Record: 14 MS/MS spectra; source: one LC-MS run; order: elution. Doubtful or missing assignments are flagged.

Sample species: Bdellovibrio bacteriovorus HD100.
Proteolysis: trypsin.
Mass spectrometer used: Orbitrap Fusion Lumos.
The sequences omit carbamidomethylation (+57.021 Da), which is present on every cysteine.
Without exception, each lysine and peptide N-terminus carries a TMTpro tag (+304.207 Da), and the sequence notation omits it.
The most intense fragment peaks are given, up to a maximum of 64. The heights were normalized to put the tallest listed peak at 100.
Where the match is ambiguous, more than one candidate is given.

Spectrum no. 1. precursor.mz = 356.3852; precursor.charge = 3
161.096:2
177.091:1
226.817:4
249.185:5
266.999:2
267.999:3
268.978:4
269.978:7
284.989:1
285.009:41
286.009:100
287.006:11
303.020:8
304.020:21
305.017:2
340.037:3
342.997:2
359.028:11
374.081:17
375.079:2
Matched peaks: no assignments
Call: unidentified
Neutral mass: 1066.134 Da

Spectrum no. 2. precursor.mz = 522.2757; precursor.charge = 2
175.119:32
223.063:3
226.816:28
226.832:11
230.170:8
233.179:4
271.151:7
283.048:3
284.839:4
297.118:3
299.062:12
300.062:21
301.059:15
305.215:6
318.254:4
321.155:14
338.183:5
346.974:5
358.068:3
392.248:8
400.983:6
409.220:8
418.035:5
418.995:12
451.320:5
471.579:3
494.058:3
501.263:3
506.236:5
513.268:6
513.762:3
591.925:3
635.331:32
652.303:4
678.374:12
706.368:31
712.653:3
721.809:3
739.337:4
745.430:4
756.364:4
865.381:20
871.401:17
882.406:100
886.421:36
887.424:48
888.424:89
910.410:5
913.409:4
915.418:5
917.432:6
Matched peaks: y1 +R 175.12; y2 +Y 338.18; y3 +A 409.22; y6 +GGE 652.30; b1 +S 392.25; b4 +GGE 635.33; b5 +A 706.37; y2-NH3 321.16; a5 678.37; precursor-H2O 2+ 513.27; precursor-NH3 2+ 513.76; intact tag 305.22
Call: SGGEAYR (outside chance, 35%)
Neutral mass: 1042.537 Da

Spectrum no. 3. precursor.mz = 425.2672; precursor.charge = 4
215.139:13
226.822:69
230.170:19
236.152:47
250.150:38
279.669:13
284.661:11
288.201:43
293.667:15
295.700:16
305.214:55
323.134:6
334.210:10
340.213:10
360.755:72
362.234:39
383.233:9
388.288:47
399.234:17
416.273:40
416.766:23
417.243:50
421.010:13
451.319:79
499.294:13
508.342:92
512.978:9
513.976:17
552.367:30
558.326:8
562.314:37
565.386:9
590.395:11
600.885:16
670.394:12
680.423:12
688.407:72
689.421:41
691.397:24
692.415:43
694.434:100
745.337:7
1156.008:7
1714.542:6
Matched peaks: y1 +K 451.32; y2 +T 552.37; y3 +Q 680.42; b1 +G 362.23; b2 +H 499.29; b2 2+ 250.15; b3 2+ +S 293.67; b4 3+ +K 340.21; b3-H2O 2+ 284.66; a3 558.33; precursor-NH3 4+ 421.01; intact tag 305.21
Call: GHSKQTK (probable, 95%)
Mass error: -0.5 ppm
Backbone bonds with an ion: 6 of 6
Neutral mass: 1697.040 Da
Order not fixed by the main ion series: none

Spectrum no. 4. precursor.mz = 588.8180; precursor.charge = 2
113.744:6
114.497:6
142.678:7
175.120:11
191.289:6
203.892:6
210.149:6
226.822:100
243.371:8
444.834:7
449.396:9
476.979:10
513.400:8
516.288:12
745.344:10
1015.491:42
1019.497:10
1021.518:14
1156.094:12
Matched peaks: no assignments
Call: unassigned
Neutral mass: 1175.621 Da

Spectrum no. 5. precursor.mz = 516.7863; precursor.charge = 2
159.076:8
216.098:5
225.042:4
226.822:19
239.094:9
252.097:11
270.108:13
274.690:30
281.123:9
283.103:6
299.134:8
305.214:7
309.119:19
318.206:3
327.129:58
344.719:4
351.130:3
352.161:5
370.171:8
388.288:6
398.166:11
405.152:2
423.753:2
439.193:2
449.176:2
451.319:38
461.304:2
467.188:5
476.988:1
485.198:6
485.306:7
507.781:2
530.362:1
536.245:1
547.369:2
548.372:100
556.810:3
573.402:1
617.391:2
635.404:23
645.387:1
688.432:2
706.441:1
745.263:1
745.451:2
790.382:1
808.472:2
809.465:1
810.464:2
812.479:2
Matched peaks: no assignments
Call: no reliable match
Neutral mass: 1031.558 Da

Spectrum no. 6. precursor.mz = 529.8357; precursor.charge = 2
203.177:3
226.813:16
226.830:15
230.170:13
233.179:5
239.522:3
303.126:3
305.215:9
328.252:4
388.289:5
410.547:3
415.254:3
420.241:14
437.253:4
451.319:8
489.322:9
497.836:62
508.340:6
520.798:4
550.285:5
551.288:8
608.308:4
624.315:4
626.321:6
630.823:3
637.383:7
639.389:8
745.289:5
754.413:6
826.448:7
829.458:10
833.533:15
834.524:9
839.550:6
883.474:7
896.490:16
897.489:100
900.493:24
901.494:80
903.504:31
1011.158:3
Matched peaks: no assignments
Call: unknown
Neutral mass: 1057.657 Da

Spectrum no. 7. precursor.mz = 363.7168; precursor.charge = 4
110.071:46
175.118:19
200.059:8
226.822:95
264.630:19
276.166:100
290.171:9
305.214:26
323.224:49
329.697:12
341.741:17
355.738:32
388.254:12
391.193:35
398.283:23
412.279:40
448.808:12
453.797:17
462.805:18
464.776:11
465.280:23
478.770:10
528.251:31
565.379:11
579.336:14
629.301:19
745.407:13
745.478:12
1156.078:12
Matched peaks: no assignments
Call: unknown
Neutral mass: 1450.838 Da

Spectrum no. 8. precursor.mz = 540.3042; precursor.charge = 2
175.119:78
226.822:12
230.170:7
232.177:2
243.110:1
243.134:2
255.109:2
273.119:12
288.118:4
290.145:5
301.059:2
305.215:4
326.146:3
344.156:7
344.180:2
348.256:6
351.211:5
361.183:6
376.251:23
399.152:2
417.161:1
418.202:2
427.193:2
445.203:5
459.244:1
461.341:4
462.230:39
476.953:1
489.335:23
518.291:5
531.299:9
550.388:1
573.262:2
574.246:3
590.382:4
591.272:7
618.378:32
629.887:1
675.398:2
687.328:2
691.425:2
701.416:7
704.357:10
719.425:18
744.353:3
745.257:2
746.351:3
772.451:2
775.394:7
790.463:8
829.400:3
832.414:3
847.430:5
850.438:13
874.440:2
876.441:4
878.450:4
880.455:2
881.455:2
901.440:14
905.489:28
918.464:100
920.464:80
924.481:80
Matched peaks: y1 +R 175.12; y2 +D 290.15; y3 +A 361.18; y4 +T 462.23; y5 +E 591.27; y6 +I 704.36; b1 +A 376.25; b2 +I 489.34; b3 +E 618.38; b4 +T 719.43; b5 +A 790.46; b6 +D 905.49; y2-NH3 273.12; y3-NH3 344.16; y4-NH3 445.20; y5-H2O 573.26; y5-NH3 574.25; y6-NH3 687.33; b4-H2O 701.42; b5-H2O 772.45; a1 348.26; a2 461.34; a3 590.38; precursor-H2O 2+ 531.30; int IE 243.13; int TAD 288.12; int IET 344.18; int ETAD 417.16; intact tag 305.22
Call: AIETADR (probable, 95%)
Mass error: -0.4 ppm
Backbone bonds with an ion: 6 of 6
Neutral mass: 1078.594 Da
Order not fixed by the main ion series: none

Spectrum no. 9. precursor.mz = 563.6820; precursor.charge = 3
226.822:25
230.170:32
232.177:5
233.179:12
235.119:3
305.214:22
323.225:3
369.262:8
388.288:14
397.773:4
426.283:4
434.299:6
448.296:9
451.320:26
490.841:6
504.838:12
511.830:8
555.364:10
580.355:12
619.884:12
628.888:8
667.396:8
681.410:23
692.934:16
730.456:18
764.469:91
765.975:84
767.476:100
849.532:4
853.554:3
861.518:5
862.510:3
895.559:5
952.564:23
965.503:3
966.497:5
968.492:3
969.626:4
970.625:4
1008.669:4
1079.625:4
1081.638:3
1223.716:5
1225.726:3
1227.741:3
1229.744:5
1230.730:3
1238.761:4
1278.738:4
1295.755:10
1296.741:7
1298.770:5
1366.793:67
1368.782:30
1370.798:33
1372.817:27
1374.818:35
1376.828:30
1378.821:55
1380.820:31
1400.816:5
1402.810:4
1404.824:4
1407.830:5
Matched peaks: y1 +K 451.32; y3 +SE 667.40; b2 2+ +GK 397.77; b4 2+ +DL 511.83; intact tag 305.21
Call: GKDLSEK (uncertain, 45%)
Neutral mass: 1688.024 Da
Likely interfering peptide: KGTLTEK (3+), giving y3 681.41; y6 952.56; b4 1008.67; b6 1238.76

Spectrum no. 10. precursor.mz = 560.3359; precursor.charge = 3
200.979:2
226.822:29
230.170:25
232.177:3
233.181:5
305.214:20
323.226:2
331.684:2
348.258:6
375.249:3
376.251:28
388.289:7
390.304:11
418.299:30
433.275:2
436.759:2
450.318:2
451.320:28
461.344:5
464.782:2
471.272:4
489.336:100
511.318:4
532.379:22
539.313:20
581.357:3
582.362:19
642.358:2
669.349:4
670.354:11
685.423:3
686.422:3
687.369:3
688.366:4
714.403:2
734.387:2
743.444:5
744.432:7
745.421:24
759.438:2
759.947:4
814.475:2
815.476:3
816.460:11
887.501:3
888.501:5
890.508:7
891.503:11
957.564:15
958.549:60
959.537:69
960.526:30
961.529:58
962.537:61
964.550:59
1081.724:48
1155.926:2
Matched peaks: no assignments
Call: no peptide assigned
Neutral mass: 1677.986 Da

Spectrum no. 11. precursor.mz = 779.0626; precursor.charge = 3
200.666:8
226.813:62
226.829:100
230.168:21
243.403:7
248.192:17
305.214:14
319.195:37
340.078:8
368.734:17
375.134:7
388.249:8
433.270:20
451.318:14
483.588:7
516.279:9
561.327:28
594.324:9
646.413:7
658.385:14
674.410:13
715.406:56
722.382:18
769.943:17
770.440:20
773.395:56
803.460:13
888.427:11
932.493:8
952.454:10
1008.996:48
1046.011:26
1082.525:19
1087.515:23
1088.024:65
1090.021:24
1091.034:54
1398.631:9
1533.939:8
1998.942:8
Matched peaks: no assignments
Call: unidentified
Neutral mass: 2334.166 Da

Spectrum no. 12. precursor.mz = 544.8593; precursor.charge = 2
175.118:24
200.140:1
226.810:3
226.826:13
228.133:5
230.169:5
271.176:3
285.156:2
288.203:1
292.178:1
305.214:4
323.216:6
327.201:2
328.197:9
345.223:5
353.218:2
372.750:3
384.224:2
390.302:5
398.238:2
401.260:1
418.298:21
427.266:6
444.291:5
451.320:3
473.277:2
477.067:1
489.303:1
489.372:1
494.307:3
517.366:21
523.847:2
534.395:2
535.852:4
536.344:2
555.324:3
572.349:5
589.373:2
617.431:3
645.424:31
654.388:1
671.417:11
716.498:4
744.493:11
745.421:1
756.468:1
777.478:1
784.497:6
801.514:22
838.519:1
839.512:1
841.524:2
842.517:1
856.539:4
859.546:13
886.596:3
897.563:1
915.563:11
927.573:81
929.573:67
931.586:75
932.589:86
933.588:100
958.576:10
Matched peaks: y1 +R 175.12; y2 +I 288.20; y3 +G 345.22; y4 +V 444.29; y5 +Q 572.35; y6 +V 671.42; b1 +L 418.30; b2 +V 517.37; b3 +Q 645.42; b4 +V 744.49; b5 +G 801.51; y2-NH3 271.18; y3-NH3 328.20; y4-NH3 427.27; y5-NH3 555.32; y6-NH3 654.39; b6-NH3 897.56; a1 390.30; a2 489.37; a3 617.43; a4 716.50; precursor-H2O 2+ 535.85; precursor-NH3 2+ 536.34; int QVG 285.16; int VQV 327.20; int VQVG 384.22; int QVGI 398.24; intact tag 305.21
Call: LVQVGIR (probable, 95%)
Mass error: +0.2 ppm
Backbone bonds with an ion: 6 of 6
Neutral mass: 1087.704 Da
Order not fixed by the main ion series: none

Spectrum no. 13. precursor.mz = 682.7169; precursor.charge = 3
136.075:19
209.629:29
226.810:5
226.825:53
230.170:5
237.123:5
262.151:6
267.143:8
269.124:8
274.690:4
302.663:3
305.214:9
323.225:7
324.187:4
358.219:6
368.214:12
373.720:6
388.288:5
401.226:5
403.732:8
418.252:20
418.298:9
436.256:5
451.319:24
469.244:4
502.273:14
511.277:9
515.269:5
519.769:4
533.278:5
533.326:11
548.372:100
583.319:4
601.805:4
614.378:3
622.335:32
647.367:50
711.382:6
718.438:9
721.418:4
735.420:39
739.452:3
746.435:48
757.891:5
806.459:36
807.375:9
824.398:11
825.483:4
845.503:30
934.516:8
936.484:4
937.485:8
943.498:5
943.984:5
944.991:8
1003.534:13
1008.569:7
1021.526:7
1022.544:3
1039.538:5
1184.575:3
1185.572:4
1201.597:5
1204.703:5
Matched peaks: no assignments
Call: unidentified
Neutral mass: 2045.129 Da

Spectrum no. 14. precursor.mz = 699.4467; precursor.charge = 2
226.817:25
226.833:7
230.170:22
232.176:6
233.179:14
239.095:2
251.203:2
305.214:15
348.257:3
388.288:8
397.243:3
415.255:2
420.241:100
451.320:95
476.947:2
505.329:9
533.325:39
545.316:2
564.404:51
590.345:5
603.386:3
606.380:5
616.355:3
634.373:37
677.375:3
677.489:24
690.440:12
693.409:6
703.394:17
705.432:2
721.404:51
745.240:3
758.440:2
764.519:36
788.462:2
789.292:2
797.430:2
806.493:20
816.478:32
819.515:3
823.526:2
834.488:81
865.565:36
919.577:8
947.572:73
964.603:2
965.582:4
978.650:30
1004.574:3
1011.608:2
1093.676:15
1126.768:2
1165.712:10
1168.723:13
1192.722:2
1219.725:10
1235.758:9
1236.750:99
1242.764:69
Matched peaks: y1 +K 451.32; y2 +I 564.40; y3 +L 677.49; y4 +S 764.52; y5 +T 865.57; y6 +I 978.65; b1 +D 420.24; b2 +I 533.33; b3 +T 634.37; b4 +S 721.40; b5 +L 834.49; b6 +I 947.57; b4-H2O 703.39; b5-H2O 816.48; a2 505.33; a3 606.38; a4 693.41; a5 806.49; a6 919.58; precursor-H2O 2+ 690.44; int ITSL 415.26; intact tag 305.21
Call: DITSLIK (probable, 95%)
Mass error: +0.1 ppm
Backbone bonds with an ion: 6 of 6
Neutral mass: 1396.879 Da
Order not fixed by the main ion series: none